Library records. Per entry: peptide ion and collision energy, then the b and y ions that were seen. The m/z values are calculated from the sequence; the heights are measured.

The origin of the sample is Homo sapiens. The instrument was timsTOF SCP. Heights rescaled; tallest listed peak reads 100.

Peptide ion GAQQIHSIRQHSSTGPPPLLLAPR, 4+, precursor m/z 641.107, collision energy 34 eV
456.293:100 y4
794.901:97 b15++
779.514:89 y7
715.866:65 b13++
438.787:65 y8++
390.261:62 y7++
653.380:54 y13++
843.427:54 b16++
569.377:47 y5
272.172:46 y2
343.209:46 y3
722.358:46 b7
257.124:38 b3
498.267:37 b5
635.326:36 b6
672.350:36 b12++
385.183:34 b4
682.461:30 y6
876.567:26 y8
1119.602:24 b10
560.305:20 b10++
973.619:14 y9

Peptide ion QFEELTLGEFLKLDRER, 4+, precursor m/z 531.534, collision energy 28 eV
631.846:100 y10++
688.374:87 y5
534.219:79 b4
688.388:61 y11++
795.454:50 y13++
408.738:50 y6++
538.814:49 y8++
603.336:47 y9++
748.351:37 b6
738.912:32 y12++
465.280:29 y7++
460.263:27 y3
1307.652:25 b11
647.304:19 b5

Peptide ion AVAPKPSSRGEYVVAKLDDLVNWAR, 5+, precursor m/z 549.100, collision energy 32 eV
988.485:100 y8
540.793:69 b11++
651.382:66 b7
1138.095:65 y20++
758.431:61 y6
546.278:60 y4
700.388:57 y12++
671.859:56 b13++
622.325:55 b12++
432.235:54 y3
615.336:53 y10++
721.394:49 b14++
645.347:44 y5
873.458:40 y7

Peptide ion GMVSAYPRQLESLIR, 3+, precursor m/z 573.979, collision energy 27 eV
716.899:100 y12++
637.864:73 y10++
858.504:46 y7
446.207:44 b5
673.383:40 y11++
552.287:35 b10++
556.333:33 y9++
766.433:33 y13++
288.138:16 b3
488.319:12 y4
375.170:6 b4

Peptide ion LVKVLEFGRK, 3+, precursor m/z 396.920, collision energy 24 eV
488.801:100 y8++
424.753:39 y7++
507.304:35 y4
749.430:30 y6
360.235:19 y3
636.346:7 y5

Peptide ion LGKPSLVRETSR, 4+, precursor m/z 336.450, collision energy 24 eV
522.793:100 y9++
474.267:64 y8++
374.209:56 y6++
492.241:47 y4
430.751:36 y7++
747.411:34 y6
860.495:18 y7
363.199:13 y3

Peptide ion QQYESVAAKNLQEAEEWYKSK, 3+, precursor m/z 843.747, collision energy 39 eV
897.955:100 y15++
362.240:83 y3
649.307:76 y10++
549.230:59 b4
525.303:57 y4
560.275:52 b10++
1055.526:52 y18++
826.918:51 y13++
420.188:48 b3
520.756:47 y8++
845.408:46 b15++
711.382:43 y5
762.870:38 y12++
991.005:38 y17++
503.254:37 b9++
1137.058:36 y19++
735.331:28 b6
745.368:28 b13++
234.145:27 y2
356.195:26 y5++
862.436:16 y14++
1040.505:16 y8
257.124:15 b2
840.425:15 y6
1169.547:8 y9
969.468:7 y7

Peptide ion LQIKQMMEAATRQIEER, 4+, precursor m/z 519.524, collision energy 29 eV
601.810:100 y10++
433.204:96 y3
611.388:85 b5
537.278:77 b9++
304.162:75 y2
546.288:69 y4
501.770:67 y8++
501.759:60 b8++
306.197:54 b5++
537.289:53 y9++
860.927:48 y14++
483.329:47 b4
466.251:44 y7++
742.428:43 b6
732.850:40 y12++
830.448:34 y6
796.880:21 y13++
674.347:10 y5
667.330:9 y11++

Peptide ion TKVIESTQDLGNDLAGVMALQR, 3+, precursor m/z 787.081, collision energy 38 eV
774.429:100 y7
845.466:70 y8
701.346:50 b13++
571.345:50 b5
487.299:48 y4
618.339:45 y5
1073.577:35 y10
1002.510:29 b9
501.759:26 b9++
717.408:26 y6
329.218:26 b3
793.407:23 b15++
303.178:21 y2
958.550:21 y9
757.888:21 b14++
643.833:20 b12++
759.425:19 b7
230.150:19 b2
800.909:18 y15++
1016.012:16 y19++
871.452:16 b17++
586.812:15 b11++
658.377:14 b6
887.483:14 b8
416.262:14 y3
558.301:12 b10++
442.302:11 b4
1244.642:11 y12
359.207:9 y6++
444.245:7 b8++
1172.616:7 b11
1115.594:6 b10
1401.686:6 b13
1286.659:5 b12
622.824:3 y12++
1187.620:2 y11

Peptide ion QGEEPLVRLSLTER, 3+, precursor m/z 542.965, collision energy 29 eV
511.785:100 b9++
721.404:81 y12++
592.362:80 y10++
405.209:70 y3
543.835:66 y9++
437.759:60 y7++
656.883:54 y11++
662.367:48 b12++
749.915:42 y13++
315.130:39 b3
605.325:34 y5
753.378:24 b7
487.293:21 y8++
518.293:19 y4
718.409:17 y6

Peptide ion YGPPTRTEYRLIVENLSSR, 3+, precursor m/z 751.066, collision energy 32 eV
675.380:100 y11++
773.922:100 b13++
773.394:87 b7
611.304:84 b10++
838.444:82 b14++
1016.053:77 y17++
952.007:76 b16++
705.353:74 y6
917.505:74 y8
387.201:68 b7++
804.421:60 y7
902.437:45 b8

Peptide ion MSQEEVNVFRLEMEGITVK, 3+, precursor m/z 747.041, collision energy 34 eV
768.416:100 y13++
711.395:76 y12++
882.472:76 y15++
1054.538:61 y18++
817.950:57 y14++
389.212:56 y7++
917.403:52 b8
605.224:50 b5
347.229:43 y3
661.860:43 y11++
476.181:39 b4
588.326:39 y10++
890.406:39 b15++
610.790:39 b10++
646.377:39 y6
347.138:38 b3
906.460:35 y8
946.993:35 y16++
246.181:34 y2
1011.022:29 y17++
777.417:28 y7
460.313:26 y4
517.334:23 y5
704.292:14 b6
1064.472:12 b9

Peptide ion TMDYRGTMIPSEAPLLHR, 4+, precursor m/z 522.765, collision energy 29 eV
478.702:100 b8++
510.285:84 y9++
706.436:78 y6
583.770:76 b10++
425.262:72 y3
312.178:71 y2
318.203:67 y5++
635.399:58 y5
724.308:52 b6
922.510:52 y8
538.346:34 y4
835.478:28 y7

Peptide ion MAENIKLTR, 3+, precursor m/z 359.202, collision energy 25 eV
437.261:100 y7++
744.473:83 y6
630.430:81 y5
372.740:76 y6++
389.251:56 y3
517.346:43 y4
276.167:19 y2